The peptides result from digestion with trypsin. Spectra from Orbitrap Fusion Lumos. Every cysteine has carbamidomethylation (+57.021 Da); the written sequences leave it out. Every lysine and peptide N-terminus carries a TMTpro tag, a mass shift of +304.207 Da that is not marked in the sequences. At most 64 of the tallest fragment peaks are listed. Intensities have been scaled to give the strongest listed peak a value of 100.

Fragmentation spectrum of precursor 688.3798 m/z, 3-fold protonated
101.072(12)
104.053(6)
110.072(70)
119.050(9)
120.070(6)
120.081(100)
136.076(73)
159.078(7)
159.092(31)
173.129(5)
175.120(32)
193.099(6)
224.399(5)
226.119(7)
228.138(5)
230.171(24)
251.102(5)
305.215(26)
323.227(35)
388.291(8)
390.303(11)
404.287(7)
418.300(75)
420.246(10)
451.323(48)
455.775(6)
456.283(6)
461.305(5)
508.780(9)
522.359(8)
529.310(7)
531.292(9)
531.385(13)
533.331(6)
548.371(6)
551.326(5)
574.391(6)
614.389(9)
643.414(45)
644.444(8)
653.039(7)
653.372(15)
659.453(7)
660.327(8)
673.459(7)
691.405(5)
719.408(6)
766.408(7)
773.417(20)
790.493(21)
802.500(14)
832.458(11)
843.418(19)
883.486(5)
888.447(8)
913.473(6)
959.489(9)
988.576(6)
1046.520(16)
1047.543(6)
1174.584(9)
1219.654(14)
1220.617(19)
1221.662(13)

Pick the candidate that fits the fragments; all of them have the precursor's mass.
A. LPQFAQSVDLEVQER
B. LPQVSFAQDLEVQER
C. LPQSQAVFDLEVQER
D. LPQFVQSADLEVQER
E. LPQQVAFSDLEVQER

Best fit: D
Count of matched b and y ions: 8 for A, 7 for B, 7 for C, 11 for D and 7 for E.

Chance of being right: 99%
Fragment ions:
101.072 → Imm-Q
120.081 → Imm-F
175.120 → y1
305.215 → whole tag
390.303 → a1
418.300 → b1
531.292 → y4
643.414 → b3
660.327 → y5
773.417 → y6
790.493 → b4
888.447 → y7
959.489 → y8
1046.520 → y9
1174.584 → y10